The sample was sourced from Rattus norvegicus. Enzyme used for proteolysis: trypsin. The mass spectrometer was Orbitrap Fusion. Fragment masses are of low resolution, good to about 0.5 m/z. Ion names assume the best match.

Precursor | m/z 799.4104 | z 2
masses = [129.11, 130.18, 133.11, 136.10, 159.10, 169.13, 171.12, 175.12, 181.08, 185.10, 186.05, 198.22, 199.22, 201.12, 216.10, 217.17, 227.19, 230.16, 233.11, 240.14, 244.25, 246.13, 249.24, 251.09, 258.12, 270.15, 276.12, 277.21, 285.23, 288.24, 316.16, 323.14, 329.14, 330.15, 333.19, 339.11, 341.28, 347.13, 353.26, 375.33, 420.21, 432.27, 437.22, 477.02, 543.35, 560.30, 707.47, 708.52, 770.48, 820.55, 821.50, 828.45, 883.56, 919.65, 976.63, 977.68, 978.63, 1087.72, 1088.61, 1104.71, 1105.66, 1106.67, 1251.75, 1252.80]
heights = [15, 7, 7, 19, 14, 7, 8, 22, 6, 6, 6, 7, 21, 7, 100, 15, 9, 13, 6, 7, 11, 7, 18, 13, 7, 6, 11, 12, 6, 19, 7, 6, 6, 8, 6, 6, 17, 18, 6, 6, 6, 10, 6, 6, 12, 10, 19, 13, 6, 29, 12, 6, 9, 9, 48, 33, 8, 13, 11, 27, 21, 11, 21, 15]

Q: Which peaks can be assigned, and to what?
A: 216.10 = b2 | 976.63 = y9 | 977.68 = y9+i | 820.55 = y7 | 1104.71 = y10 | 175.12 = y1 | 1251.75 = y11 | 199.22 = b2-17 | 1105.66 = y10+i | 288.24 = y2 | 707.47 = y6 | 347.13 = b3 | 1252.80 = y11+i | 1087.72 = y10-17 | 821.50 = y7+i | 543.35 = y5-17 | 1088.61 = y10-17+i | 432.27 = y4 | 560.30 = y5 | 919.65 = y8 | 330.15 = b3-17 | 198.22 = b2-18 | 270.15 = y2-18 | 375.33 = y3 | 329.14 = b3-18

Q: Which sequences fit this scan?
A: TNMFQGVIFQGSIR
Confidence: 0.99
Close rivals: nothing close